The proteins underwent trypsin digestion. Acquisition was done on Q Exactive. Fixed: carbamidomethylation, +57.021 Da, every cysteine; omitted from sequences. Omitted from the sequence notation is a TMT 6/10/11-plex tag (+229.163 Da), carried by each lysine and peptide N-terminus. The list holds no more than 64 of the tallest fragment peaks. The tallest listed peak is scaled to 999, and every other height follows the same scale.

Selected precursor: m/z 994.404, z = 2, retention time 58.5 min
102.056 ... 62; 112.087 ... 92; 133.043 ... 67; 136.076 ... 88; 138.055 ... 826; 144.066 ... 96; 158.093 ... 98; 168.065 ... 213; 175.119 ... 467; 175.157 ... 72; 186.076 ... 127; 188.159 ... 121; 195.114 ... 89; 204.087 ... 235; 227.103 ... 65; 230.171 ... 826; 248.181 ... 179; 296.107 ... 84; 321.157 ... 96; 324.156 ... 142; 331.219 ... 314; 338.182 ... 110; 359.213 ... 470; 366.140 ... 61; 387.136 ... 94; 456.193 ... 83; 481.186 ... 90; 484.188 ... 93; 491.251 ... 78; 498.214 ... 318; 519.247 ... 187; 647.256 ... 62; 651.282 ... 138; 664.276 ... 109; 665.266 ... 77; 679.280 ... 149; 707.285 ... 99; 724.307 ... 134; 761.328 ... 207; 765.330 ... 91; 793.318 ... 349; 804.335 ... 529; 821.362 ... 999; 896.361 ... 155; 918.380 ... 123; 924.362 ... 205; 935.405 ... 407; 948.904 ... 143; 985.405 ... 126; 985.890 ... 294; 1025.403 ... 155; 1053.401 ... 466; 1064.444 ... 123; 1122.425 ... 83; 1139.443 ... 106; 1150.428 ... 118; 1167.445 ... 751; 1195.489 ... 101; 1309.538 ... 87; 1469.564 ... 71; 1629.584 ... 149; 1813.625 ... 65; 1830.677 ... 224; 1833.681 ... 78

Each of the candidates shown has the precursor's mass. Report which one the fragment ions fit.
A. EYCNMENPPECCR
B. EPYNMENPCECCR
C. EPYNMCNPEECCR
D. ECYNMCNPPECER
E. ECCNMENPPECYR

Option E. Matched b and y ions by option: 3 for A, 3 for B, 3 for C, 5 for D and 18 for E.

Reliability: firm
Peak annotations: imm. E at 102.056, imm. R-NH3 at 112.087, imm. C(cam) at 133.043, imm. Y at 136.076, y1-NH3 at 158.093, y1 at 175.119, internal PP at 195.114, internal PE at 227.103, cleaved tag at 230.171, y2-NH3 at 321.157, internal PPE at 324.156, a1 at 331.219, y2 at 338.182, b1 at 359.213, internal PEC at 387.136, y3-NH3 at 481.186, internal PPEC at 484.188, a2 at 491.251, y3 at 498.214, b2 at 519.247, a3 at 651.282, b3 at 679.280, y5-NH3 at 707.285, y5 at 724.307, b4 at 793.318, y6-NH3 at 804.335, y6 at 821.362, a5 at 896.361, y7-NH3 at 918.380, b5 at 924.362, y7 at 935.405, precursor-H2O^2+ at 985.405, precursor-NH3^2+ at 985.890, a6 at 1025.403, b6 at 1053.401, y8 at 1064.444, a7 at 1139.443, b7-NH3 at 1150.428, b7 at 1167.445, y9 at 1195.489, y10 at 1309.538, y11 at 1469.564, y12 at 1629.584